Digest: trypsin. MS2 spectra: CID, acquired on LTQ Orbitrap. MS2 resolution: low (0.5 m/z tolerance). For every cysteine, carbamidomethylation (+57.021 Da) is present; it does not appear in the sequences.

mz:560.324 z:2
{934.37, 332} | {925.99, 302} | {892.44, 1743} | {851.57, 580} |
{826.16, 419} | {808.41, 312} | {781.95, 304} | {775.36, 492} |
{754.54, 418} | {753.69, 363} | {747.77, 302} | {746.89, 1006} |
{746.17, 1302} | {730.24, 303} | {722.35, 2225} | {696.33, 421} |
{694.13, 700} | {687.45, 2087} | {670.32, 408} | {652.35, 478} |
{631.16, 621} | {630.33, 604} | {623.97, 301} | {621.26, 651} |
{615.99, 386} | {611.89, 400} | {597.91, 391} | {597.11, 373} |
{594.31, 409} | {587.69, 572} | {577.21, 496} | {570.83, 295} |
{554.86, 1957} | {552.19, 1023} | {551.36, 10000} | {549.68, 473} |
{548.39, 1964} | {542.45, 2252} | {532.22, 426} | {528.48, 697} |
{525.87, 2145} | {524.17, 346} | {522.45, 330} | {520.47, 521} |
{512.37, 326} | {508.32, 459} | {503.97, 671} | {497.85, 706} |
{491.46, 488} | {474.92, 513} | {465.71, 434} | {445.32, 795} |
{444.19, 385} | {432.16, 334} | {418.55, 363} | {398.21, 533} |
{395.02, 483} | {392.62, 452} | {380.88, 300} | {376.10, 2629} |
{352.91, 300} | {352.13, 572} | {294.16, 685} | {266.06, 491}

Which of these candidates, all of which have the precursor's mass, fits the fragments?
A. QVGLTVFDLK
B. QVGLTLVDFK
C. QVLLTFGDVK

It's B: QVGLTLVDFK.

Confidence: very strong
Interpreted peaks:
294.16	y2
398.21	b4
508.32	y4
551.36	precursor-H2O++
594.31	b6-H2O
621.26	y5
722.35	y6
808.41	b8-H2O
892.44	y8